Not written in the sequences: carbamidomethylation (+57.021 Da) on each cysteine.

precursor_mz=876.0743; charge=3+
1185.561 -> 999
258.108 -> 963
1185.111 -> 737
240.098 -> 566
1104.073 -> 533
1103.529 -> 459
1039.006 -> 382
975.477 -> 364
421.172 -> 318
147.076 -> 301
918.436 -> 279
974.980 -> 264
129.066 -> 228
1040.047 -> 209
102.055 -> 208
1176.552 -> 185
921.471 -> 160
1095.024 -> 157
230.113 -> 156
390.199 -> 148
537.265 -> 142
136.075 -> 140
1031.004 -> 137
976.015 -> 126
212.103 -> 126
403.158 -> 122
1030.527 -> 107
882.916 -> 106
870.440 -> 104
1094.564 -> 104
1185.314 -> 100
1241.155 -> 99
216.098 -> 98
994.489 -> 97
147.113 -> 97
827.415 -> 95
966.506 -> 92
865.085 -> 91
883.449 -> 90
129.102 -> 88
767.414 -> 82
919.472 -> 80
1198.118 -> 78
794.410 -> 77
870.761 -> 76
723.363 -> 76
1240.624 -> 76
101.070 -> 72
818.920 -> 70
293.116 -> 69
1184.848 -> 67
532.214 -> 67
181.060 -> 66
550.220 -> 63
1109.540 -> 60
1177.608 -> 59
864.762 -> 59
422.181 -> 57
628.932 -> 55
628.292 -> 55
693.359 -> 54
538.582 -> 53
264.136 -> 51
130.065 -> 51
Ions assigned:
147.113 → y1
390.199 → y3
537.265 → y4
882.916 → y14(2+)
918.436 → y15(2+)
974.980 → y16(2+)
1039.006 → y17(2+)
1103.529 → y18(2+)
258.108 → b2
421.172 → b3
129.102 → y1-H2O
1095.024 → y18-NH3(2+)
1176.552 → y19-NH3(2+)
240.098 → b2-H2O
403.158 → b3-H2O
102.055 → a1
230.113 → a2
101.070 → Imm-Q
136.075 → Imm-Y
975.477 → y16(2+)+i
What it could be:
* [Acetyl]-SQYEQLAEQNRKDAEAWFNEK (90%)
Mods: acetylation on the N-terminus
Share of listed intensity explained: 46%
Protein: Keratin, type I cytoskeletal 10 (KRT10, P13645)
Residues: 323-343
Precursor neutral mass: 2625.201 Da
Order taken from the database: S1-Q2, E8-W17, N19-E20

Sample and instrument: The sample was obtained from Homo sapiens. Proteins were cut into peptides with trypsin. Frag. method: HCD.